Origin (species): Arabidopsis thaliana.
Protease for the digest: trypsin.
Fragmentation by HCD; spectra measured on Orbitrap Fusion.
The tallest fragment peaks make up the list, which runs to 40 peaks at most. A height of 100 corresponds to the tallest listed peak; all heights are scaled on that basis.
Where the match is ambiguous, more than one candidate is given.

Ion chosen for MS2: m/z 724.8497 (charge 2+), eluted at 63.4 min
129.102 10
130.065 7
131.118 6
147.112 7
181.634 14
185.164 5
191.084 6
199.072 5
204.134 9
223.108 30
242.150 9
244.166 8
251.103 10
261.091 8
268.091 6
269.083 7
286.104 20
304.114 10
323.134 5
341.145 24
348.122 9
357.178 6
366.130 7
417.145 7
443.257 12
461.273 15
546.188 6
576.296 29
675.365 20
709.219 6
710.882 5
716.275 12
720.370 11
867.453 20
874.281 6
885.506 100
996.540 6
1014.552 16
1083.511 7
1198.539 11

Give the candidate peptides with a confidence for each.
1. ESSMEPIVDGSLGK - confident

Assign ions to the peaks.
y1-H2O = 129.102 | y1 = 147.112 | b2-H2O = 199.072 | y2 = 204.134 | int ME = 261.091 | b3-H2O = 286.104 | b3 = 304.114 | int SME = 348.122 | b4-H2O = 417.145 | y9++ = 443.257 | y5 = 461.273 | b5-H2O = 546.188 | y6 = 576.296 | y7 = 675.365 | y9 = 885.506 | y10-H2O = 996.540 | y10 = 1014.552

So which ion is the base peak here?
The ion observed at m/z 885.506 is y9. It represents the last 9 residues (PIVDGSLGK), charge 1+.